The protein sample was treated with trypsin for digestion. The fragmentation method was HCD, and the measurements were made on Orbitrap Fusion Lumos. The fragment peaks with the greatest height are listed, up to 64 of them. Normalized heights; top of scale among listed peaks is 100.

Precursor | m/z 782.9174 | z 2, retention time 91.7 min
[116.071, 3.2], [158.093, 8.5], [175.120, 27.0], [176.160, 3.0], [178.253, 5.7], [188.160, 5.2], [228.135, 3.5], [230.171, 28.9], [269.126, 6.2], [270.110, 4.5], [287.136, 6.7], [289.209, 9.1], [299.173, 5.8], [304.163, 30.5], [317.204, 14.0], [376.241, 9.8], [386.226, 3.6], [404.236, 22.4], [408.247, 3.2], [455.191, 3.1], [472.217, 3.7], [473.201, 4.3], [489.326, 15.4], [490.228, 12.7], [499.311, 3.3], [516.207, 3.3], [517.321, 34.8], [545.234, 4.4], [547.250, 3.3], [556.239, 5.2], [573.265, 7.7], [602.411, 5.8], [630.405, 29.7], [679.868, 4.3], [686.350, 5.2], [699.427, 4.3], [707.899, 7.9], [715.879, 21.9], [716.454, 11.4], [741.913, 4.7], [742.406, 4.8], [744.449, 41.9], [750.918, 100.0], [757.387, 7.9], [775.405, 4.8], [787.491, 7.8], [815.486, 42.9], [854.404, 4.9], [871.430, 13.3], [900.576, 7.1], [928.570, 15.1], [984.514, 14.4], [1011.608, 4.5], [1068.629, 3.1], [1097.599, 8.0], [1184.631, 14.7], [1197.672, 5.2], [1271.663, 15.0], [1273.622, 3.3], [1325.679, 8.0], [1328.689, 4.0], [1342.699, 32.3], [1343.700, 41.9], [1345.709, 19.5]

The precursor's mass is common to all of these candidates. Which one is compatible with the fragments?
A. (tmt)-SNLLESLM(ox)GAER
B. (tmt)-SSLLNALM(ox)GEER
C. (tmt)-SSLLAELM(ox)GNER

Option B, (tmt)-SSLLNALM(ox)GEER.

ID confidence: 0.99
Annotated peaks:
m/z 750.92: precursor-CH4SO++
m/z 815.49: b6
m/z 744.45: b5
m/z 517.32: b3
m/z 304.16: y2
m/z 630.41: b4
m/z 230.17: tag ion
m/z 175.12: y1
m/z 404.24: b2
m/z 489.33: a3
m/z 928.57: b7
m/z 1184.63: y11-CH4SO
m/z 984.51: y9-CH4SO
m/z 317.20: b1
m/z 871.43: y8-CH4SO
m/z 490.23: y4
m/z 716.45: a5
m/z 376.24: a2
m/z 289.21: a1
m/z 158.09: y1-NH3
m/z 1097.60: y10-CH4SO
m/z 757.39: y7-CH4SO
m/z 787.49: a6
m/z 573.27: y5-CH4SO
m/z 900.58: a7
m/z 287.14: y2-NH3
m/z 602.41: a4
m/z 299.17: internal LNA
m/z 1197.67: b10-CH4SO
m/z 686.35: y6-CH4SO
m/z 1011.61: b8-CH4SO
m/z 473.20: y4-NH3
m/z 472.22: y4-H2O
m/z 386.23: b2-H2O
m/z 228.14: internal LN
m/z 499.31: b3-H2O
m/z 1068.63: b9-CH4SO